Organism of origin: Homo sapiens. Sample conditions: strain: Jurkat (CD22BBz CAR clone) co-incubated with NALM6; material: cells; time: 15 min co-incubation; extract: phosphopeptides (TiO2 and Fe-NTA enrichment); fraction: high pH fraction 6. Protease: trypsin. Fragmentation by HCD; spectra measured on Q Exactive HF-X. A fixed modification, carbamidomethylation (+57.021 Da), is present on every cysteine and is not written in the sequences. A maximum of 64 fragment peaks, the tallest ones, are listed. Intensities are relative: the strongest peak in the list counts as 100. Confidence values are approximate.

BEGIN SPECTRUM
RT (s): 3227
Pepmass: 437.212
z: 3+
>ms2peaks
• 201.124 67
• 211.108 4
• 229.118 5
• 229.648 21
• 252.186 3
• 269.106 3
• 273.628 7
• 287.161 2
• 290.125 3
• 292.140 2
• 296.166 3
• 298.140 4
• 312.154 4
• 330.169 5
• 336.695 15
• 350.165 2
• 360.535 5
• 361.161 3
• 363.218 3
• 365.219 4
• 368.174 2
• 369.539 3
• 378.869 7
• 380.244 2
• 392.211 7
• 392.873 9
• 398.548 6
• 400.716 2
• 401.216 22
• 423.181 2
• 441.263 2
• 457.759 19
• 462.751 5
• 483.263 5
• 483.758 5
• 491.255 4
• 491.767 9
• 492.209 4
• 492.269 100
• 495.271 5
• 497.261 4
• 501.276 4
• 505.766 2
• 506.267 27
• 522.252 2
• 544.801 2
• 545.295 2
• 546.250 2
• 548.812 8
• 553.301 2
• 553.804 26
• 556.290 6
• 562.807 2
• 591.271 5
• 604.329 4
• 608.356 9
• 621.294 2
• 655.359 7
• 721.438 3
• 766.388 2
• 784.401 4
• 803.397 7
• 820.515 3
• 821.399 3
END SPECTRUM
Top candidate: DLS[+79.9663]LEVDR[+6.0201]DR[+6.0201]
Confidence: 0.99
Molecular formula: C37[13C]12H85N16O23P
Calculated mass: 1308.6114 Da
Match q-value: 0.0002
From protein: E3 ubiquitin-protein ligase UBR5 (UBR5, O95071)
Residues: 2239-2248
Protein's organism: Homo sapiens
Measured neutral mass: 1308.614 Da
Order taken from the database: D1-L2, D9-R10
Peak labels:
ion	m/z
a2	201.12
b2-H2O	211.11
b2	229.12
y3^2	229.65
y4^2	287.16
y2	296.17
b3-H3PO4	298.14
y5^2	336.70
y6-H2O^2	392.21
y6^2	401.22
y3-NH3	441.26
y7^2	457.76
y8-H3PO4^2	492.27
int. EVDR[+6.0201]	506.27
y9-H3PO4^2	548.81
y4-NH3	556.29
y5-NH3	655.36
y6-NH3	784.40